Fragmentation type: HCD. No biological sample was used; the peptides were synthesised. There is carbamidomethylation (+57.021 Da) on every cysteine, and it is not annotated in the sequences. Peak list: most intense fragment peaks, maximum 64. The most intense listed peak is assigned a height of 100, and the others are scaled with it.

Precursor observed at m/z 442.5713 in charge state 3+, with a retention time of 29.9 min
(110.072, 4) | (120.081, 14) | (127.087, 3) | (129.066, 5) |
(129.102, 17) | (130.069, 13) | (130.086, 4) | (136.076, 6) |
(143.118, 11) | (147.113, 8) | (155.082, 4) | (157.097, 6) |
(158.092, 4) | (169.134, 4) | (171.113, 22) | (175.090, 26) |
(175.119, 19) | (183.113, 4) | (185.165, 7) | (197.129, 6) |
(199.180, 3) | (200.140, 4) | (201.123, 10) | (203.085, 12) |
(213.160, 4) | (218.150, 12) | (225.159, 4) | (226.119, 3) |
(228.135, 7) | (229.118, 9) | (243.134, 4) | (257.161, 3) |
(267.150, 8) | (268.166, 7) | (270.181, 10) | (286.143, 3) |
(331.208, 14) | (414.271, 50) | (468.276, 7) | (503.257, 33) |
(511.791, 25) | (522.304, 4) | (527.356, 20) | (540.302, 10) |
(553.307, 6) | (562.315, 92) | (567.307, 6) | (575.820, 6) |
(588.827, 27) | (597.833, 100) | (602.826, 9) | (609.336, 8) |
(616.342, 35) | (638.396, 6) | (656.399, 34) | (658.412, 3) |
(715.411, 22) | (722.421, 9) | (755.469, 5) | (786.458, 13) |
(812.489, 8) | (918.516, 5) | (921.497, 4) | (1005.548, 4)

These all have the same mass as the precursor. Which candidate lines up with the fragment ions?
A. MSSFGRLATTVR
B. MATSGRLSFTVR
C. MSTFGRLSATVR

Candidate B, MATSGRLSFTVR. b and y ions matched: 2 for A, 9 for B and 2 for C.

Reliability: 0.99
Fragment annotation:
| m/z | ion |
|---|---|
| 175.119 | y1 |
| 522.304 | y4 |
| 609.336 | y5 |
| 722.421 | y6 |
| 468.276 | y8^2 |
| 511.791 | y9^2 |
| 562.315 | y10^2 |
| 597.833 | y11^2 |
| 203.085 | b2 |
| 158.092 | y1-NH3 |
| 257.161 | y2-NH3 |
| 918.516 | y8-NH3 |
| 1005.548 | y9-NH3 |
| 553.307 | y10-H2O^2 |
| 588.827 | y11-H2O^2 |
| 175.090 | a2 |
| 183.113 | internal LS-H2O |
| 201.123 | internal LS |
| 120.081 | imm(F) |